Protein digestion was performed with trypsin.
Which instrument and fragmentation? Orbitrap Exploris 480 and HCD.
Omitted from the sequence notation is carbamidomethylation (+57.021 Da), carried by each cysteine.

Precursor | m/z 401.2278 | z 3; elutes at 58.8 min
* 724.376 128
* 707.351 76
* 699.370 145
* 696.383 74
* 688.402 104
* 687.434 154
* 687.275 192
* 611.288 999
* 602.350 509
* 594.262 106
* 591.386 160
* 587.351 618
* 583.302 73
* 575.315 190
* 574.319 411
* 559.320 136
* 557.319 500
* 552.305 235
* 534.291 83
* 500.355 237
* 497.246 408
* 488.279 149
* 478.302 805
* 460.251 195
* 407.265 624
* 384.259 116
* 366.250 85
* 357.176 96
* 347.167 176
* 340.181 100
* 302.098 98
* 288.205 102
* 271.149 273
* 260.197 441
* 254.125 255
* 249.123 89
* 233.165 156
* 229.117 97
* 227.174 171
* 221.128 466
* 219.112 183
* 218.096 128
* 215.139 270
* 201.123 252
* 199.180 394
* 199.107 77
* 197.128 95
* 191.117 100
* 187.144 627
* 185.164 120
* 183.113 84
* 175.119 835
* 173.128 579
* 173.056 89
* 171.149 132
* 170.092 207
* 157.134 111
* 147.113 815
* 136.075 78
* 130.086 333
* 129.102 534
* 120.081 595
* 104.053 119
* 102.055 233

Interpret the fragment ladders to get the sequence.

With m/z 401.2278 and charge 3+, the precursor has a neutral mass of 1200.662 Da.

y series (read from the C-terminus; start 19.018, water plus a proton):
y1 147.113: +128.095 = K
y2 260.197: +113.084 = L/I
y3 407.265: +147.068 = F
y4 478.302: +71.037 = A
y5 591.386: +113.084 = L/I
Final y -> MH+: 610.28 = an unread stretch

b ions in order from the N-terminus, measured from a proton (1.007):
b2 271.149: +270.142 = possibly N + R (order not shown)
b4 497.246: +226.097 = possibly E + P (order not shown)
b5 611.288: +114.042 = N
b6 724.376: +113.088 = L/I

So far the sequence reads <270.142><226.097>NLAFLK, with masses in place of the unread parts. Any L could be I.

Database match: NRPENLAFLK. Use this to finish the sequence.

NR accounts for the 270.142 gap (calc. 270.144).
PE accounts for the 226.097 gap (calc. 226.095).
Total: 1200.662 Da calculated, 1200.662 Da from the precursor.

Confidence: 99%
Fragment annotation: immonium E (102.055), immonium F (120.081), y1-H2O (129.102), y1-NH3 (130.086), y1 (147.113), b4(2+) (249.123), b2-NH3 (254.125), y2 (260.197), b2 (271.149), ENL internal (357.176), y3 (407.265), y4 (478.302), b4 (497.246), y5 (591.386), b5-NH3 (594.262), b5 (611.288), y6-NH3 (688.402), a6 (696.383), b6-NH3 (707.351), b6 (724.376)